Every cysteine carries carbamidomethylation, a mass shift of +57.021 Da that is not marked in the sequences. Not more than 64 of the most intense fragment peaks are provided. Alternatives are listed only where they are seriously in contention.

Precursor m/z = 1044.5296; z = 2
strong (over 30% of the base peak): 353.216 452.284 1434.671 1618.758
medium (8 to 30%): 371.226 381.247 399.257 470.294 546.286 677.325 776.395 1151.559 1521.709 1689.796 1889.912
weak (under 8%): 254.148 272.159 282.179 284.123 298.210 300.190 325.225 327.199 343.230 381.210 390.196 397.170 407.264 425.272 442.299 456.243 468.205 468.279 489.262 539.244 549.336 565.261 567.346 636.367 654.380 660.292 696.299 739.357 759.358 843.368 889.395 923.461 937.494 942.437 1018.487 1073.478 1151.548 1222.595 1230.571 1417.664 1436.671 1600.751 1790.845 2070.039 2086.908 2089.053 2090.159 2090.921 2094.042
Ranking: {"VVVTAPSPDAPMFVMGVNEK": 0.99}
Modifications: none
Formula: C93H150N22O28S2
Mass error: +0.7 ppm
Matched intensity: 80%
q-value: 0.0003
Organism: Mus musculus
Neutral mass: 2087.045 Da
Annotated peaks: y3 = 390.196 | y4 = 489.262 | y5 = 546.286 | y6 = 677.325 | y7 = 776.395 | y8 = 923.461 | y10 = 1151.559 | y11 = 1222.595 | y13 = 1434.671 | y14 = 1521.709 | y15 = 1618.758 | y16 = 1689.796 | y17 = 1790.845 | y18 = 1889.912 | b3 = 298.210 | b4 = 399.257 | b5 = 470.294 | b6 = 567.346 | b7 = 654.380 | b10 = 937.494 | y6-17 = 660.292 | y7-17 = 759.358 | y13-17 = 1417.664 | y15-18 = 1600.751 | b4-18 = 381.247 | b5-18 = 452.284 | b6-18 = 549.336 | b7-18 = 636.367 | a5 = 442.299 | internal-VTA-18 = 254.148 | internal-VTA = 272.159 | internal-VVT-18 = 282.179 | internal-PDA = 284.123 | internal-VVT = 300.190 | internal-VVTA = 371.226 | internal-PSPD = 397.170 | internal-PSPDA = 468.205 | internal-PSPDAP = 565.261

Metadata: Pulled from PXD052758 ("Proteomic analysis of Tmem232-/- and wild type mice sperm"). Taxonomy: Mus musculus. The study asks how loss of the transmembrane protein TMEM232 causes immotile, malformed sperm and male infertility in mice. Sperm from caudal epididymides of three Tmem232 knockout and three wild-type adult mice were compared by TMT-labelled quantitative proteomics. Experimental condition: material: sperm from caudal epididymis; time: 8 weeks old; multiplexed genotypes: Tmem232 knockout and wild type. The peptides come from proteins digested with trypsin. The peptides were measured on timsTOF Pro. Fragment m/z values are singly charged equivalents where a charge could be assigned, and as recorded otherwise.